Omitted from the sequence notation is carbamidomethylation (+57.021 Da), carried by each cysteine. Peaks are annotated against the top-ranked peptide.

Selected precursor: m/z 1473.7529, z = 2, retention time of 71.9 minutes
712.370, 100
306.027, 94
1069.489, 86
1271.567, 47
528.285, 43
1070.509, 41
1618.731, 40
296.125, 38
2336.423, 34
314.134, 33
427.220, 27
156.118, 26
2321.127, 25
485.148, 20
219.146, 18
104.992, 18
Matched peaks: 712.370 [y7], 1069.489 [y11], 1271.567 [y13], 528.285 [y5], 1618.731 [y16], 296.125 [int PDT-H2O], 314.134 [int PDT]
Proposed peptide: LIPDTLYSVNLVALYSDGEGNPSPAQGR
Match confidence: 60%

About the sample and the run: Sample origin: Homo sapiens. The sample: run type: fraction series; material: kidney cortex biopsy, pooled; fraction: gel slice 03. Proteolysis: trypsin. The peptides were measured on Q Exactive HF.